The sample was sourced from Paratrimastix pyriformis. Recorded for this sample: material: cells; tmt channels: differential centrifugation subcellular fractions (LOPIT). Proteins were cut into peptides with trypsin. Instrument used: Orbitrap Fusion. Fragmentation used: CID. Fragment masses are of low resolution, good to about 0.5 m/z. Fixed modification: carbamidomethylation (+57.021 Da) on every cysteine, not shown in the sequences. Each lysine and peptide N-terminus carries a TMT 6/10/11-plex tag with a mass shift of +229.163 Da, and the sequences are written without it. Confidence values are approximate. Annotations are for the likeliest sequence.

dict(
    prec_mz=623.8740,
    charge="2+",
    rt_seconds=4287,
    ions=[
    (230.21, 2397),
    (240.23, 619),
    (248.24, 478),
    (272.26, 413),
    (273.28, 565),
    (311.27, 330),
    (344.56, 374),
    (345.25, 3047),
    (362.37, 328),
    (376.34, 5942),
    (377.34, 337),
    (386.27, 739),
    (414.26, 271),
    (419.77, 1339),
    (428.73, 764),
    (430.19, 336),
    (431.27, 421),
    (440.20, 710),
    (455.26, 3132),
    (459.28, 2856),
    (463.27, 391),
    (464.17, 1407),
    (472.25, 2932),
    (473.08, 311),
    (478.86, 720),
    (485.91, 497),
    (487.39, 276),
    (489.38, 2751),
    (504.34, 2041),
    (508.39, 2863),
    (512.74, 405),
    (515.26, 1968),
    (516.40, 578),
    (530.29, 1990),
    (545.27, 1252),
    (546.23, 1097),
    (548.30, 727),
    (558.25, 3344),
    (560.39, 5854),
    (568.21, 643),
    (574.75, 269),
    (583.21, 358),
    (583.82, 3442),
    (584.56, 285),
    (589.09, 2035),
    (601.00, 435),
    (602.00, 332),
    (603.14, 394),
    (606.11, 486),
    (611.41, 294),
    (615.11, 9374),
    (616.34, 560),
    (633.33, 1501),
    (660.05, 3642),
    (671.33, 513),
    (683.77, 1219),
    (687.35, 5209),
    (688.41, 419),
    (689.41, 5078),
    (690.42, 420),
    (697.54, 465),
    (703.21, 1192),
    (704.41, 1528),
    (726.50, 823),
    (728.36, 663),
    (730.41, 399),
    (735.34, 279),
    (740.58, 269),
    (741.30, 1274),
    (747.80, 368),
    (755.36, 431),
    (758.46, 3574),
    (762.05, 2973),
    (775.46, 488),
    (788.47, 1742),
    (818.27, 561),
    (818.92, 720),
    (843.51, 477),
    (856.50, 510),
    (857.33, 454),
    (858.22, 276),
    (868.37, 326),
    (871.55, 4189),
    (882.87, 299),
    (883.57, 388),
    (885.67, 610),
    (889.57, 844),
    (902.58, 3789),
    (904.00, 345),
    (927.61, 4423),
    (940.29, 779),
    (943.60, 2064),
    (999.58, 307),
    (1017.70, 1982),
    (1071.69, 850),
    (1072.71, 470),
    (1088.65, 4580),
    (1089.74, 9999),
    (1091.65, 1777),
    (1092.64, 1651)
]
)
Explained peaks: b1 at 345.25 | y1 at 376.34 | y1 M+1 at 377.34 | a2 at 431.27 | b2 at 459.28 | y2 at 489.38 | a3 at 530.29 | b3 at 558.25 | y3 at 560.39 | p-H2O^2+ at 615.11 | b4 at 687.35 | b4 M+1 at 688.41 | y4 at 689.41 | y4 M+1 at 690.42 | a5 at 730.41 | b5-NH3 at 741.30 | b5 at 758.46 | y5 at 788.47 | a6 at 843.51 | b6 at 871.55 | y6 at 902.58
What it could be:
  DNVEALK - 99%
Mods: only the fixed ones
Mass error: +0.0 ppm
Intensity explained: 41%
Backbone bonds with an ion: 6 of 6
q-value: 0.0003
Source protein: Alpha-galactosidase (PAPYR_53, A0ABQ8V192)
Taxon: Paratrimastix pyriformis